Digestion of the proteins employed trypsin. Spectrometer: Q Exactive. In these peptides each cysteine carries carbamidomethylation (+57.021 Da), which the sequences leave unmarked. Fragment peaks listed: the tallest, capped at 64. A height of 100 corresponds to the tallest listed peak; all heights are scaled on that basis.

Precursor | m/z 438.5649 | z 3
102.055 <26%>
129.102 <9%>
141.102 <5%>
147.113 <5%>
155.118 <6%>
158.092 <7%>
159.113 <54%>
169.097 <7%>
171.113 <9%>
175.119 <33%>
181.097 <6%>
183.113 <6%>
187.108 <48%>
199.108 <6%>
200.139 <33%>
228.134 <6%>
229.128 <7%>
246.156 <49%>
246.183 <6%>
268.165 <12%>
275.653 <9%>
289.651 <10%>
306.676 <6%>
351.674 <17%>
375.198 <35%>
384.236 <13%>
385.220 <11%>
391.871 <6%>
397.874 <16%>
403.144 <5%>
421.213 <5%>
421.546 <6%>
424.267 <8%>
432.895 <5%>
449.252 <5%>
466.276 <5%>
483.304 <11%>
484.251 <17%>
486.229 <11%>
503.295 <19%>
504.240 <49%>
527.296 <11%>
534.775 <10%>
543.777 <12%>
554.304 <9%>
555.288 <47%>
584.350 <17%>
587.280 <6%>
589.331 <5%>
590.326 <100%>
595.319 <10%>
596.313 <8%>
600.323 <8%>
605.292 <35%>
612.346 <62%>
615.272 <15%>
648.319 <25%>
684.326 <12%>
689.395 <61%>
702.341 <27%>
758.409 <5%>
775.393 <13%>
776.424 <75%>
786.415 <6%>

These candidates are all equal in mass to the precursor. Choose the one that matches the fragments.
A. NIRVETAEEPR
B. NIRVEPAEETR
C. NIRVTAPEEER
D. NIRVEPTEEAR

D, i.e. NIRVEPTEEAR.

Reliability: firm
Assignments: 102.055 [imm. E], 158.092 [y1-NH3], 175.119 [y1], 200.139 [a2], 228.134 [b2], 229.128 [y2-NH3], 246.156 [y2], 306.676 [b5(2+)], 351.674 [y6(2+)], 375.198 [y3], 384.236 [b3], 385.220 [RVE internal], 432.895 [precursor-NH3(3+)], 466.276 [b4-NH3], 483.304 [b4], 486.229 [y4-H2O], 504.240 [y4], 534.775 [b9(2+)], 543.777 [y9(2+)], 584.350 [a5], 587.280 [y5-H2O], 595.319 [b5-NH3], 600.323 [y10(2+)], 605.292 [y5], 612.346 [b5], 684.326 [y6-H2O], 702.341 [y6]